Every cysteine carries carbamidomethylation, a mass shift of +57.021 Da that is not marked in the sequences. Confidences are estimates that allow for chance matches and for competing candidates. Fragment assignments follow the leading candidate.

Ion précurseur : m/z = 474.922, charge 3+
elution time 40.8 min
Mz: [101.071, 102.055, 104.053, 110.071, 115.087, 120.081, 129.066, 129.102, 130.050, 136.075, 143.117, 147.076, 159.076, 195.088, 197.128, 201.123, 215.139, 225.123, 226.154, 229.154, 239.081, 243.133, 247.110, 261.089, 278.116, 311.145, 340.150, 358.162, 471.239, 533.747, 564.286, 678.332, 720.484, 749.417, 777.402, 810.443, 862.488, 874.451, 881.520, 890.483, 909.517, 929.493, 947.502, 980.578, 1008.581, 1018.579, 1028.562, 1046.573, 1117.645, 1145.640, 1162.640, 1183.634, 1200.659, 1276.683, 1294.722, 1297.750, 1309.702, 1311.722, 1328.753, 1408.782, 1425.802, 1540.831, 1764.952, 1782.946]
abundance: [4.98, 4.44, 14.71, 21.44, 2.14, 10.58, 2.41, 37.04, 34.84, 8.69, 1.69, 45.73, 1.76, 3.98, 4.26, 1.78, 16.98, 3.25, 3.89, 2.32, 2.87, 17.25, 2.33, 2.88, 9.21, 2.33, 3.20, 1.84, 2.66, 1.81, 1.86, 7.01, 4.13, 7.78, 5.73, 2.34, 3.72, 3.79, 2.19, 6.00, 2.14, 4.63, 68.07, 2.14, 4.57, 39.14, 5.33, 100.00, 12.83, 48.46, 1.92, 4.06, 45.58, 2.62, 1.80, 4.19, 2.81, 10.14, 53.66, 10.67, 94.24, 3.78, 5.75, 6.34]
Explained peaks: y(1) at 147.076; y(2) at 278.116; b(2) at 195.088; b(7) at 777.402; b(8) at 890.483; b(9) at 947.502; b(10) at 1046.573; b(11) at 1145.640; b(12) at 1276.683; y(1)-H2O at 129.066; y(1)-NH3 at 130.050; y(2)-NH3 at 261.089; b(9)-H2O at 929.493; b(10)-H2O at 1028.562; a(8) at 862.488; a(10) at 1018.579; a(11) at 1117.645; Imm-Q at 101.071; Imm-E at 102.055; Imm-M at 104.053; Imm-H at 110.071
Ranked matches:
1. HGSERPIIGVVMQ	0.99
Modifications: none | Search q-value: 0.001 | Protein match: Gamma-glutamyl hydrolase (Ggh, Q9Z0L8) | Position in protein: 29-41 | Species: Mus musculus | Order not shown by the fragments: H1-G2, S3-I7

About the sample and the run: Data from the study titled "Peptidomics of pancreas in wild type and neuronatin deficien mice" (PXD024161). Organism: Mus musculus. The sample: material: pancreas; extract: peptides, guanidine HCl extraction and solid phase extraction, reduced and alkylated. No enzymatic digestion preceded the measurement of these peptides. Mass spectrometer: Q Exactive.